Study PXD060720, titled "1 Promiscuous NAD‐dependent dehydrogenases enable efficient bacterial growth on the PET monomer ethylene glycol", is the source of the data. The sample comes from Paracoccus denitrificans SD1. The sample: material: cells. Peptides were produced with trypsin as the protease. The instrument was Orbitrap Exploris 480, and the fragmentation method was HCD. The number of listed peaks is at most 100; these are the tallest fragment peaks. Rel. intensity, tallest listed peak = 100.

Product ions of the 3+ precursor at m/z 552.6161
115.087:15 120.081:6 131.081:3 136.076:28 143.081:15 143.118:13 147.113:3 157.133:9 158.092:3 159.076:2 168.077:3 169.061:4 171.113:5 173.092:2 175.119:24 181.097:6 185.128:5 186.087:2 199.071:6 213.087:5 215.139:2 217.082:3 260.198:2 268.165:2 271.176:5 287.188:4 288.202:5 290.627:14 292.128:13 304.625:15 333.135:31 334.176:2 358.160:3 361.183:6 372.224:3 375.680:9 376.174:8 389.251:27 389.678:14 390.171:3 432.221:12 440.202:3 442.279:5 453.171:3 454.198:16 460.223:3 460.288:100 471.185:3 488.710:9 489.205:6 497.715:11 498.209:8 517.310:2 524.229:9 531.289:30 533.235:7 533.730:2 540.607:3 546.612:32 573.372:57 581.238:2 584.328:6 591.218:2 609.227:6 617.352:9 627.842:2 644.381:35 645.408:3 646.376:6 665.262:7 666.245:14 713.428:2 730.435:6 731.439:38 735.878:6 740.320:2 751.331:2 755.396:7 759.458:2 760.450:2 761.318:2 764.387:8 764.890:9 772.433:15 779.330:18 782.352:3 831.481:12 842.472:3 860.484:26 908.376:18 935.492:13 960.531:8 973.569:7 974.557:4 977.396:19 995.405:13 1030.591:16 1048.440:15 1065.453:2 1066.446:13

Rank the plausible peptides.
1) QGSESHGLESAIATLR (confident)

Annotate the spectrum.
131.081 [int(SA-CO)], 157.133 [int(AI-CO)], 158.092 [a(2)], 159.076 [int(SA)], 168.077 [b(2)-H2O], 169.061 [b(2)-NH3], 173.092 [int(AT)], 175.119 [y(1)], 185.128 [int(AI)], 186.087 [b(2)], 199.071 [int(SE-H2O)], 215.139 [int(TL)], 217.082 [int(SE)], 271.176 [y(2)-NH3], 287.188 [y(5)^2], 288.202 [y(2)], 304.625 [b(6)-H2O^2], 333.135 [b(7)-H2O^2], 372.224 [y(3)-NH3], 389.251 [y(3)], 389.678 [b(8)-H2O^2], 390.171 [b(8)-NH3^2], 442.279 [y(4)-H2O], 454.198 [b(9)-H2O^2], 460.288 [y(4)], 471.185 [b(5)-H2O], 497.715 [b(10)-H2O^2], 498.209 [b(10)-NH3^2], 533.235 [b(11)-H2O^2], 533.730 [b(11)-NH3^2], 546.612 [parent-H2O^3], 573.372 [y(5)], 584.328 [y(11)^2], 609.227 [b(6)-NH3], 627.842 [y(12)^2], 665.262 [b(7)-H2O], 666.245 [b(7)-NH3], 713.428 [y(7)-H2O], 731.439 [y(7)], 735.878 [y(14)^2], 755.396 [y(15)-H2O^2], 764.387 [y(15)^2], 764.890 [y(15)^2 iso1], 779.330 [b(8)-NH3], 842.472 [y(8)-H2O], 860.484 [y(8)], 908.376 [b(9)-NH3], 973.569 [y(9)], 995.405 [b(10)-NH3], 1030.591 [y(10)], 1065.453 [b(11)-H2O], 1066.446 [b(11)-NH3]
Apparently also in the isolation window: GLYQIVAGER, charge 2, m/z 553.30; its peaks: 171.113 [b(2)], 334.176 [b(3)], 361.183 [y(3)], 432.221 [y(4)], 531.289 [y(5)], 772.433 [y(7)], 935.492 [y(8)]